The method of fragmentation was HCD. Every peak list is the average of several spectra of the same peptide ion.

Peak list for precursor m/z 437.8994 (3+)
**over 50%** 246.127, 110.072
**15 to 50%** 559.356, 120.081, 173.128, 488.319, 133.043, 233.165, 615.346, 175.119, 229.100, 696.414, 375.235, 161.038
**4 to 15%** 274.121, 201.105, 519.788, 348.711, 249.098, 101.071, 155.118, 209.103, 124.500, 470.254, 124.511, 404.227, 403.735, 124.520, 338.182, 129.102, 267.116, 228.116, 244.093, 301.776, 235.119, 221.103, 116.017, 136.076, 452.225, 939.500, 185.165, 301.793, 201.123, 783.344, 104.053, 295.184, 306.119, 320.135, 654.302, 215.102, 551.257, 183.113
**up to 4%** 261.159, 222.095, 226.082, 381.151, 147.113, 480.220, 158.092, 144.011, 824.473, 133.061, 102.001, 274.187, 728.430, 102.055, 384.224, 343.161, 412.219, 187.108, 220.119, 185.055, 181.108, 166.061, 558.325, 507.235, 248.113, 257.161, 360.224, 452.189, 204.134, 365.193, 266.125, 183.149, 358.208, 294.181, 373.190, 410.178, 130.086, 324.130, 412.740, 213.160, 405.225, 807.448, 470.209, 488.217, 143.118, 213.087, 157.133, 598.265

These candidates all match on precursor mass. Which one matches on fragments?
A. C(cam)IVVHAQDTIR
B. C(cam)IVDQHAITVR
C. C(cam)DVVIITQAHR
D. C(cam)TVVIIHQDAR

C(cam)IVDQHAITVR, option B.

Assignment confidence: very high
Ion assignments:
ion	m/z
imm. Q	101.07
imm. H	110.07
a1	133.04
y1-NH3	158.09
TV-CO internal	173.13
y1	175.12
HA-CO internal	181.11
TV-H2O internal	183.11
IV-CO internal	185.17
VD-CO internal	187.11
TV internal	201.12
HA internal	209.10
IV internal	213.16
VD internal	215.10
DQ internal	244.09
a2	246.13
y2-NH3	257.16
QH internal	266.13
b2	274.12
y2	274.19
VDQ internal	343.16
y6^2+	348.71
y3-NH3	358.21
b3	373.19
y3	375.24
DQH internal	381.15
y7-H2O^2+	403.74
y7-NH3^2+	404.23
y7^2+	412.74
DQHA internal	452.19
b4-H2O	470.21
y8^2+	470.25
VDQH internal	480.22
b4	488.22
y4	488.32
y9^2+	519.79
y5	559.36
b5-H2O	598.27
y6	696.41
y7-NH3	807.45
y7	824.47
y8	939.50